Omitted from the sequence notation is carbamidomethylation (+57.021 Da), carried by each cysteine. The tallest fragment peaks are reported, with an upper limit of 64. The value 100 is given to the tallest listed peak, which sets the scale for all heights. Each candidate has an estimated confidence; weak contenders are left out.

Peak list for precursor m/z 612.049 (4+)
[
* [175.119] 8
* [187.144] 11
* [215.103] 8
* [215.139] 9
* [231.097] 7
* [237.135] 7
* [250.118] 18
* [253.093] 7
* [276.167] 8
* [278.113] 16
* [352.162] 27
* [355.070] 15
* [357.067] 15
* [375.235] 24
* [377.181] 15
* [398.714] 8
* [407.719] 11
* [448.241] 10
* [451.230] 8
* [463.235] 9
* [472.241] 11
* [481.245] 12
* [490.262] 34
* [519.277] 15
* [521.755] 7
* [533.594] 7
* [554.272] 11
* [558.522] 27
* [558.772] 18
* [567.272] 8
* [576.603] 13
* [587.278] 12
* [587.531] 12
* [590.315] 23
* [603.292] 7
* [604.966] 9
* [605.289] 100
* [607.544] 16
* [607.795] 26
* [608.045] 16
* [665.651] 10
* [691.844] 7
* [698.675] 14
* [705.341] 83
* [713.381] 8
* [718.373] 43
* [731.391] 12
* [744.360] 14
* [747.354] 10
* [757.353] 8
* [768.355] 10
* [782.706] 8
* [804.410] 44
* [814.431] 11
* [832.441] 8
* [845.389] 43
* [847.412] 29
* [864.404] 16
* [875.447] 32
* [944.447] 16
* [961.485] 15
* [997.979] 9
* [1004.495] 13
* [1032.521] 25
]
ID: VDHVSNYRAPKDSEEIDDVTR
Conf.: 99%
PTMs: none | Chemical formula: C102H161N31O39 | Theoretical neutral mass: 2444.1568 Da | Share of listed intensity explained: 50% | Bond coverage: 13 of 20
What each peak is:
y1	175.119
b2	215.103
HV internal	237.135
NY-CO internal	250.118
DH internal	253.093
y2	276.167
NY internal	278.113
b3	352.162
y3	375.235
b4	451.230
y4	490.262
b9^2+	521.755
b14^3+	533.594
y19^4+	558.522
y19^4+ isotope	558.772
b15^3+	576.603
y5-H2O	587.278
y5	605.289
precursor-H2O^4+	607.544
precursor-NH3^4+	607.795
precursor-NH3^4+ isotope	608.045
y17^3+	665.651
b12^2+	691.844
y18^3+	698.675
y6	718.373
y19^3+	744.360
y20^3+	782.706
y7	847.412
b15^2+	864.404
y17^2+	997.979

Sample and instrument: organism=Homo sapiens. The study maps the protein interaction partners of MAGED2 in HEK293T cells using three different strategies. One strategy compares immunoprecipitations of wild-type MAGED2 and the R446C variant against control immunoprecipitations in triplicate. Recorded for this sample: strain: HEK293T; material: cells. The protease here was trypsin. Fragmentation = HCD.